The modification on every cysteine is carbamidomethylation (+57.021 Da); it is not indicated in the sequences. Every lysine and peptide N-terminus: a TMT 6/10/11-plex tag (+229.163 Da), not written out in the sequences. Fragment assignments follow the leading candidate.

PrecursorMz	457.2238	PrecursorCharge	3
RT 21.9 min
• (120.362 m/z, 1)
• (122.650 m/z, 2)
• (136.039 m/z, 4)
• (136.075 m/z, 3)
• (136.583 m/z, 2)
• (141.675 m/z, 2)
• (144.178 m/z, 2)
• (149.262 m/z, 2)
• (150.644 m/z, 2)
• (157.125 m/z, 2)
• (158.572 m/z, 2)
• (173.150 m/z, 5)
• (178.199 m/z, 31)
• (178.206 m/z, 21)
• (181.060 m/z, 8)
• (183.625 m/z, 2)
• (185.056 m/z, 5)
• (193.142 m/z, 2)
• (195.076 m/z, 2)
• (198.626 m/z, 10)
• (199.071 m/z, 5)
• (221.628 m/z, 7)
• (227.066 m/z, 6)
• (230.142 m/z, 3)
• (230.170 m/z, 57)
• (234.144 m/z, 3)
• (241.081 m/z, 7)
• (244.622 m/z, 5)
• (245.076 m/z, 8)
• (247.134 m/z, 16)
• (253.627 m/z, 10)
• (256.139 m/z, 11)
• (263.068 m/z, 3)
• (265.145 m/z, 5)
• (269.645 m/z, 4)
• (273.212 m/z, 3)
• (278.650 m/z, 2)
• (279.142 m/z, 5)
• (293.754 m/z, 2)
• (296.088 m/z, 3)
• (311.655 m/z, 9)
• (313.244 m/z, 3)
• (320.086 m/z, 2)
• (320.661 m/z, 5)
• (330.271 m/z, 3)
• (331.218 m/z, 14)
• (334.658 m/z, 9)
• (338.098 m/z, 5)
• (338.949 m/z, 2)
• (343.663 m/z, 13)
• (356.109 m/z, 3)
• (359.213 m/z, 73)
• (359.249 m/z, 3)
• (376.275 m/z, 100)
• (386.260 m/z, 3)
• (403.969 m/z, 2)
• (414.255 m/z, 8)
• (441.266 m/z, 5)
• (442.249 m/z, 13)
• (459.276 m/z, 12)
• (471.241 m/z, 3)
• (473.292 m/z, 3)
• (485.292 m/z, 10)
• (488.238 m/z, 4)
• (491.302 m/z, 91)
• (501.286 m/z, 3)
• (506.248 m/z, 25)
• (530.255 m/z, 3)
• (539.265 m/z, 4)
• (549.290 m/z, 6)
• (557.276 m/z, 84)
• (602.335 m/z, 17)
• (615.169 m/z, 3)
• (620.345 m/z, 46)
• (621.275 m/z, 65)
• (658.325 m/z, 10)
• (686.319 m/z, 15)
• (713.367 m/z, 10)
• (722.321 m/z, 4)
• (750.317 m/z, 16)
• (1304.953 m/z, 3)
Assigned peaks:
376.275 y1
491.302 y2
620.345 y3
359.213 b1
506.248 b2
621.275 b3
750.317 b4
359.249 y1-NH3
473.292 y2-H2O
602.335 y3-H2O
442.249 b2-CH4SO
488.238 b2-H2O
557.276 b3-CH4SO
686.319 b4-CH4SO
331.218 a1
722.321 a4
227.066 int DE-H2O
245.076 int DE
263.068 int M[Oxidation]D
230.170 tag ion
Assignment: EM[Oxidation]DEEDK, almost certain, 99%
Theoretical neutral mass: 1368.6485 Da
Precursor error: +0.8 ppm
Explained intensity: 66%
Bond coverage: 6 of 6
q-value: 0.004
Protein: Translation machinery-associated protein 7 (Tma7, Q8K003)
Species: Mus musculus

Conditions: The sample under study is from Mus musculus. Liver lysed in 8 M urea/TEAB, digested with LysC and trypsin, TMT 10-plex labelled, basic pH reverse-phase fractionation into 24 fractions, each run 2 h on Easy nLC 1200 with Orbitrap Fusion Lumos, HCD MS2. Conditions of this sample: run type: fraction series; material: liver; genotype: Hlcs floxed; time: 24 h fasted; tmt mix: eGFP-injected control and iCre-injected Hlcs liver knockout; fraction: 21. Protein cleavage by trypsin. Which instrument and fragmentation? Orbitrap Fusion Lumos and HCD.